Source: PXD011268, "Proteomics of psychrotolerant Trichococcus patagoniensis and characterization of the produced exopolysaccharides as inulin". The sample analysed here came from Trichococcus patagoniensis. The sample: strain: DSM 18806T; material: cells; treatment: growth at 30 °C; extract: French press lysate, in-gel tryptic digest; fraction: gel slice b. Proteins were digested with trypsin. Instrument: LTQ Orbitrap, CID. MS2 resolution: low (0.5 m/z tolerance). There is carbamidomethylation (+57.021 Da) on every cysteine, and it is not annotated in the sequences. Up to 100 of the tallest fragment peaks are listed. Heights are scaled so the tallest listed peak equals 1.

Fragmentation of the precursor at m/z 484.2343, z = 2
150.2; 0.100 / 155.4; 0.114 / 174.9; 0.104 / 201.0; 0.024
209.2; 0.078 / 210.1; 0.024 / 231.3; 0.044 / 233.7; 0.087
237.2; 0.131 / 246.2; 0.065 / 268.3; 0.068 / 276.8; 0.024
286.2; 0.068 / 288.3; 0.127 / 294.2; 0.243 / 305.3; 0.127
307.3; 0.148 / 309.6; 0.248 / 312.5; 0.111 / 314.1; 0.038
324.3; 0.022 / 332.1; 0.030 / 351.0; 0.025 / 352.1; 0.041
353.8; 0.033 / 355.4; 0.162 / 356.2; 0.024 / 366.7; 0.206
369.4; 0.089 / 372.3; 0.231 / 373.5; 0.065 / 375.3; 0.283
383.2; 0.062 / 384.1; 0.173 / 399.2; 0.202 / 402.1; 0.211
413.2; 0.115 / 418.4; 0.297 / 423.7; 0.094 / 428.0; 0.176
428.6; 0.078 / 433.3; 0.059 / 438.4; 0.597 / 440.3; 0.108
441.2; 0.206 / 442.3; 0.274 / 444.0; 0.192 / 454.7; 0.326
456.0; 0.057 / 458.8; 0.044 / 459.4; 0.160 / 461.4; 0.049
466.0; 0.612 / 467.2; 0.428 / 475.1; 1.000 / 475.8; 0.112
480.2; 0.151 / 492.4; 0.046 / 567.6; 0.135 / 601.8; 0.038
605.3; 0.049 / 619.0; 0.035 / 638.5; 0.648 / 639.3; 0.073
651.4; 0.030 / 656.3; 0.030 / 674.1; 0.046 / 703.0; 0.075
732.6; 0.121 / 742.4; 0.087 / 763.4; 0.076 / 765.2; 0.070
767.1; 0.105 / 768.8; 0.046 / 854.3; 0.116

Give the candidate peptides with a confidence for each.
{"LSEYYHR": 0.98}

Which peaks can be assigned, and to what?
y1 at 174.9, y2-H2O at 294.2, y6²⁺ at 428.0, y4 at 638.5, y4 13C at 639.3, b5 at 656.3, y6 at 854.3